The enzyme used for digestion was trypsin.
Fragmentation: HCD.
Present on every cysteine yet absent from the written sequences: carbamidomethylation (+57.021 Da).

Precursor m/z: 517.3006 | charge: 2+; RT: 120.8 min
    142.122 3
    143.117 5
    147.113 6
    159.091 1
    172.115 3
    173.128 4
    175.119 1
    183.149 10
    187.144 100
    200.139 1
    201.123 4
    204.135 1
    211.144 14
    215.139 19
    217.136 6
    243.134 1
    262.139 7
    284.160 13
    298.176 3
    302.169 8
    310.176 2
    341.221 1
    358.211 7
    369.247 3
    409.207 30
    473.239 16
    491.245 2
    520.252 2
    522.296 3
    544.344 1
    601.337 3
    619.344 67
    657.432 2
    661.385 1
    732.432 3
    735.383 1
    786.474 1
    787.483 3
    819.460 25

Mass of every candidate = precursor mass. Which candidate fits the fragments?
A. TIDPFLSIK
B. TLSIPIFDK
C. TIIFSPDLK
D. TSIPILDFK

TLSIPIFDK (B). Matched b and y ions stand at 3 for A, 10 for B, 3 for C and 5 for D.

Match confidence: confident
Fragment ions: y1 (147.113) | y2 (262.139) | y3 (409.207) | y4 (522.296) | y5 (619.344) | y5++ (310.176) | y6 (732.432) | y7 (819.460) | b2 (215.139) | b3 (302.169) | y5-H2O (601.337) | b3-H2O (284.160) | a2 (187.144) | internal LS-CO (173.128) | internal IP-CO (183.149) | internal LS (201.123) | internal IP (211.144) | internal SIP (298.176) | internal PIF (358.211) | internal PIFD (473.239)